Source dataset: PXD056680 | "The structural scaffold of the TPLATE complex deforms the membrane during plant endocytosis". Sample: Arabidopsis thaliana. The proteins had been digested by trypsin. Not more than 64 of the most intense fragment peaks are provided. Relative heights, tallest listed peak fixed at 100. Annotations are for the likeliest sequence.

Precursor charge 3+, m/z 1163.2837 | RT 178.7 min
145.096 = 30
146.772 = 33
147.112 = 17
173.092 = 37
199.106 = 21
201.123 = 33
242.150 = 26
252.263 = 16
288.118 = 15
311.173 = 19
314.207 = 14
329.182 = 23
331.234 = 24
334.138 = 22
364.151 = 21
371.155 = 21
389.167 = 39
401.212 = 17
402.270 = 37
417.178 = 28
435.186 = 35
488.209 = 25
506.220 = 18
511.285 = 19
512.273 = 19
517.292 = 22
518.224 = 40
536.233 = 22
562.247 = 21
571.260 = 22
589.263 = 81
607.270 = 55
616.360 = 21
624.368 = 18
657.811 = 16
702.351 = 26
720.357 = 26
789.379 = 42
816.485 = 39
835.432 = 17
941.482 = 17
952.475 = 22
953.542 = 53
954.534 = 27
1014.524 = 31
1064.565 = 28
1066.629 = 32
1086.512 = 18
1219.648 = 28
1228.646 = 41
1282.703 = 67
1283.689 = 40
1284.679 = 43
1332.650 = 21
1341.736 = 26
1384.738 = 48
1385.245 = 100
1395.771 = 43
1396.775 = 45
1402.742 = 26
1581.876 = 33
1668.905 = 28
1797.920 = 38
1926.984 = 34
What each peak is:
m/z 145.096: a2
m/z 147.112: y1
m/z 173.092: b2
m/z 201.123: y2-NH3
m/z 242.150: internal LQ
m/z 288.118: internal ATD
m/z 311.173: internal LQS-H2O
m/z 314.207: y3-NH3
m/z 329.182: internal LQS
m/z 331.234: y3
m/z 334.138: internal DFA
m/z 364.151: internal TDF
m/z 371.155: b4-H2O
m/z 389.167: b4
m/z 402.270: y4
m/z 435.186: internal ATDF
m/z 517.292: y5
m/z 518.224: b5-H2O
m/z 536.233: b5
m/z 589.263: b6-H2O
m/z 607.270: b6
m/z 616.360: y6
m/z 702.351: b7-H2O
m/z 720.357: b7
m/z 789.379: b8-H2O
m/z 816.485: y8
m/z 953.542: y9
m/z 1014.524: y19^2
m/z 1066.629: y10
m/z 1219.648: y23-NH3^2
m/z 1282.703: y12
m/z 1284.679: y24^2
m/z 1384.738: y26^2
m/z 1385.245: y26^2 iso1
m/z 1395.771: y13
m/z 1396.775: y13 iso1
m/z 1581.876: y15
m/z 1668.905: y16
m/z 1926.984: y18
Proposed sequence: TATDFAISLLQSLVTEESSVISELHSLVDALAK - 0.99
PTMs: none | Molecular formula: C154H255N37O54 | Monoisotopic mass: 3486.8345 Da | Intensity explained: 70% | Residues the ladder does not order: T1-A2, T3-D4, S8-L9, L10-V14, S19-V20, S22-E23, S26-L27, L31-A32